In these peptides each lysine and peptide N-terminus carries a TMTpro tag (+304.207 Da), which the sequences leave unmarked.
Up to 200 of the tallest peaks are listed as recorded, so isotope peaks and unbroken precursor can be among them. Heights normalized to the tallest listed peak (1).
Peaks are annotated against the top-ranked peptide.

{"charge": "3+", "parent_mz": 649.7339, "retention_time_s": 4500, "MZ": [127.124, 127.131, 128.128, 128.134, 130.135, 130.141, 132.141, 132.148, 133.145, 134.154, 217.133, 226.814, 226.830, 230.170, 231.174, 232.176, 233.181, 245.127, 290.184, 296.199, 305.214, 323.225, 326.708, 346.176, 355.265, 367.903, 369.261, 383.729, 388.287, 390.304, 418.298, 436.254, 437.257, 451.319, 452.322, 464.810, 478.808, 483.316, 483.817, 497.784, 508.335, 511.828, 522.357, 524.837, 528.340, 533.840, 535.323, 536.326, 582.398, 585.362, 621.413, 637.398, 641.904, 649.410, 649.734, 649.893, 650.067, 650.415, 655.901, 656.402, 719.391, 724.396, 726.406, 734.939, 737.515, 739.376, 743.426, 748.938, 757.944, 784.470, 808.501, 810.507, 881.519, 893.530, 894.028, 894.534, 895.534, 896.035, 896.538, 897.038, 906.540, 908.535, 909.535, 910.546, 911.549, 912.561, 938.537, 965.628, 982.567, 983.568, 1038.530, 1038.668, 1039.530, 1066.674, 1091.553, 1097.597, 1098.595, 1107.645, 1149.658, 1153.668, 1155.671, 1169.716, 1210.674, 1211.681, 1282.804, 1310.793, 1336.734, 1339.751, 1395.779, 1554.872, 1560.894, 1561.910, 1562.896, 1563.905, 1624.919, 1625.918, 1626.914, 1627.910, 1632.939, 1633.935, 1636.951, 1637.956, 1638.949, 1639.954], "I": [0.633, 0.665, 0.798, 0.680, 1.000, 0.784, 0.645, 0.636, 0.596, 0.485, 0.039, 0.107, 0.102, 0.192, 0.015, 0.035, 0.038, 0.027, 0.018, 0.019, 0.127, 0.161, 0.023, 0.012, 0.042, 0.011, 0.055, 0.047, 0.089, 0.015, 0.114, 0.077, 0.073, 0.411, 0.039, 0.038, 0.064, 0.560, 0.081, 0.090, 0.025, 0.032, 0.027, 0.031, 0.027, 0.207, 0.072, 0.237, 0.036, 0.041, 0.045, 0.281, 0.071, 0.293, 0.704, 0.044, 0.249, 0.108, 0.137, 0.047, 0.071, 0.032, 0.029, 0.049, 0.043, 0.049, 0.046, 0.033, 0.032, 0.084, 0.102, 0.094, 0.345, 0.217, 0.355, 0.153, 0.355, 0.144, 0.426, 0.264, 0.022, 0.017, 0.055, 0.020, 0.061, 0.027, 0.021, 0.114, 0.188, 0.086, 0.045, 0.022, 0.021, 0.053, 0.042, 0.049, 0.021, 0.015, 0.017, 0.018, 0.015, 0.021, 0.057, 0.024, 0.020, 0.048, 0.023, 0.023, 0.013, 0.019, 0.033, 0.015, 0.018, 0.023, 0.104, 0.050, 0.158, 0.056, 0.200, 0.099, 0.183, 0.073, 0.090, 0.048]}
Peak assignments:
* 127.124 = tag reporter
* 127.131 = tag reporter
* 128.128 = tag reporter
* 128.134 = tag reporter
* 130.135 = tag reporter
* 130.141 = tag reporter
* 132.141 = tag reporter
* 132.148 = tag reporter
* 133.145 = tag reporter
* 134.154 = tag reporter
* 305.214 = tag ion
* 346.176 = int(TPF)
* 369.261 = b1^2+
* 451.319 = y1
* 452.322 = y1 isotope
* 483.316 = b3^2+
* 483.817 = b3^2+ isotope
* 524.837 = b4-H2O^2+
* 533.840 = b4^2+
* 637.398 = y2
* 649.734 = precursor^3+
* 650.067 = precursor^3+ isotope
* 655.901 = b6^2+
* 656.402 = b6^2+ isotope
* 737.515 = b1
* 748.938 = b7^2+
* 784.470 = y3
* 881.519 = y4
* 965.628 = b3
* 982.567 = y5
* 983.568 = y5 isotope
* 1066.674 = b4
* 1097.597 = y6
* 1098.595 = y6 isotope
* 1210.674 = y7
* 1211.681 = y7 isotope
* 1282.804 = a6
* 1310.793 = b6
Potential peptides: {"KLDTPFWK": 0.99}
Modifications: only the fixed ones | Precursor mass error: -0.6 ppm | Matched intensity: 63% | Bond coverage: 7 of 7 | Taxon: Bdellovibrio bacteriovorus

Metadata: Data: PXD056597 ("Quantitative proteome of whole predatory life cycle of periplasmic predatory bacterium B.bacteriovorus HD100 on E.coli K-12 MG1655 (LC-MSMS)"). Derived from Bdellovibrio bacteriovorus HD100. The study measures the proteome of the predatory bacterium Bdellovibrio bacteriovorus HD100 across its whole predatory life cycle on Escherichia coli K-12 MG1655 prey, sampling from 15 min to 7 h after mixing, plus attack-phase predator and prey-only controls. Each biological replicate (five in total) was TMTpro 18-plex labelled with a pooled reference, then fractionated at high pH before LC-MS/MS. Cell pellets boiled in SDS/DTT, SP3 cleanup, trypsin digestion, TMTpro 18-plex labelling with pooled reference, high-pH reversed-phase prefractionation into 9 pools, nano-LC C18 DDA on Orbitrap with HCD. Experimental condition: strain: HD100 and K-12 MG1655; material: cell pellet; genotype: wild type; medium: Ca/HEPES buffer. The protein sample was treated with trypsin for digestion. The spectra were recorded on Orbitrap Fusion Lumos.